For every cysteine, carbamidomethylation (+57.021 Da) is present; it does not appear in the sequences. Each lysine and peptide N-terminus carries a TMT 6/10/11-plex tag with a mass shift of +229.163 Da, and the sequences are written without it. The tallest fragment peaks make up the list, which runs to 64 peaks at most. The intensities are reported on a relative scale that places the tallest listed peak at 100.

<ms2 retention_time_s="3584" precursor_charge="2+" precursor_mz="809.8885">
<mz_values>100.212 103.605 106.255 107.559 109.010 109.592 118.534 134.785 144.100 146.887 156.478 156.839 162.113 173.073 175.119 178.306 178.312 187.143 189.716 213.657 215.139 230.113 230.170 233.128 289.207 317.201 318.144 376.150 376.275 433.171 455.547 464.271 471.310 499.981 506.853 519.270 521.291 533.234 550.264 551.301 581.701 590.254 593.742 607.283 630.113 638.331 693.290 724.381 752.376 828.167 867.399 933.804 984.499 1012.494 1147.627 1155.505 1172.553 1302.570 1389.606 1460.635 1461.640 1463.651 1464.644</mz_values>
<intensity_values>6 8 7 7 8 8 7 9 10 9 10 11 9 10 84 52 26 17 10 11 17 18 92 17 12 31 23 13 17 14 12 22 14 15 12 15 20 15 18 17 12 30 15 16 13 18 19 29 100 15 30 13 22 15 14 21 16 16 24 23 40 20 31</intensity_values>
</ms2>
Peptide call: SFSSNPYGPYDR
Certainty: 99%
PTMs: only the fixed ones | Chemical formula: C70[13C]4H104N17[15N]O23 | Calculated mass: 1617.7626 Da | Precursor mass error: -0.1 ppm | Explained intensity: 51% | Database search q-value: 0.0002 | Protein match: Sucrase-isomaltase, intestinal (Mgam, A0A571BF69) | Location: 433-444 | Protein's organism: Mus musculus | Observed mass: 1617.762 Da | Specificity: one end was not made by the enzyme | Residues the ladder does not order: P6-Y7, P9-D11
Annotation: 175.12 = y1, 550.26 = y4, 607.28 = y5, 867.40 = y7, 1155.51 = y10, 1302.57 = y11, 317.20 = b1, 464.27 = b2, 551.30 = b3, 638.33 = b4, 752.38 = b5, 1012.49 = b7, 533.23 = y4-NH3, 590.25 = y5-NH3, 289.21 = a1, 724.38 = a5, 984.50 = a7, 318.14 = internal PYG, 376.15 = internal PYD, 433.17 = internal GPYD, 693.29 = internal PYGPYD, 230.17 = whole tag

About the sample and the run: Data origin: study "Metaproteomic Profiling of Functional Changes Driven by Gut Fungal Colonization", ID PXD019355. The sample material stems from Mus musculus. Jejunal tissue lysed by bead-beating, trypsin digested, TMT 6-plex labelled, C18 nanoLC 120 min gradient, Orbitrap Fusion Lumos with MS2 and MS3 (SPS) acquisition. Conditions of this sample: material: jejunal tissue. Enzyme: trypsin. The instrument in this experiment was Orbitrap Fusion Lumos; ions were fragmented by HCD.